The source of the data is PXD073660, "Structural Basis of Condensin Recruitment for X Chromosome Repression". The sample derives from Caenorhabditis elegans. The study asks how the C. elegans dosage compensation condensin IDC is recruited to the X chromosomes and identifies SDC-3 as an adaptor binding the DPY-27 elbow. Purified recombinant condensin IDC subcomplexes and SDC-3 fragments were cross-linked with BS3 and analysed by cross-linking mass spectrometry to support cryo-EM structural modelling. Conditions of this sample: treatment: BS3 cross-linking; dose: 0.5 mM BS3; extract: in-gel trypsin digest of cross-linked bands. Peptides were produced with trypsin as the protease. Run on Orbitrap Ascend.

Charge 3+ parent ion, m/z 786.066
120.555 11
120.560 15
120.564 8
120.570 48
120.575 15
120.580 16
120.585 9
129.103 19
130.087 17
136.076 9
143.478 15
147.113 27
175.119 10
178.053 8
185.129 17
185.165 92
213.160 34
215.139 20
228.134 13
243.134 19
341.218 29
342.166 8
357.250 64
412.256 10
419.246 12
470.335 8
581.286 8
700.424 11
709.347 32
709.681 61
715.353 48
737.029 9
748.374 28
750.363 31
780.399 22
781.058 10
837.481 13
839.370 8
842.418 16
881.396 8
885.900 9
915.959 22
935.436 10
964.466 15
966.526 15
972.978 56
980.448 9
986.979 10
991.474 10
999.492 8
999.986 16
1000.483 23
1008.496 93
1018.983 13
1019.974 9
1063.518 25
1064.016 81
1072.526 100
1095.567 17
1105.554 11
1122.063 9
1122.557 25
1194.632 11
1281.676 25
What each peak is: y1 +K at 147.11, y3 +PL at 357.25, y4 +L at 470.34, y6 +ET at 700.42, y7 +H at 837.48, y7 2+ at 419.25, y8 +E at 966.53, y9 +E at 1095.57, y10 +V at 1194.63, y11 +S at 1281.68, y14 2+ +NC[+57.0215]K at 842.42, y15 2+ +F at 915.96, y16 2+ +N at 972.98, y17 2+ +A at 1008.50, y18 2+ +Q at 1072.53, y18 3+ at 715.35, y19 2+ +V at 1122.06, y19 3+ at 748.37, b2 +IV at 213.16, b3 +Q at 341.22, b4 +A at 412.26, b17 2+ at 1000.48, b19 2+ +PL at 1105.55, y1-H2O at 129.10, y1-NH3 at 130.09, y16-NH3 2+ at 964.47, y17-H2O 2+ at 999.49, y17-NH3 2+ at 999.99, y18-H2O 2+ at 1063.52, y18-NH3 2+ at 1064.02, b17-H2O 2+ at 991.47, a2 at 185.17, precursor-NH3 3+ at 780.40, int TL at 215.14, int VQ at 228.13
Assignment: IVQANFNC[+57.0215]KSVEEHETLPLK (prob. 90%)
Modified residues: carbamidomethylation on C8
Calculated monoisotopic mass: 2355.1893 Da
Share of listed intensity explained: 69%
Cleavages seen: 15 of 19
From protein: Zinc finger protein sdc-3 (sdc-3, P34706)
Position in protein: 1779-1798
Neutral mass: 2355.176 Da
Residues whose order the peaks leave open: N7-K9, E15-T16, P18-L19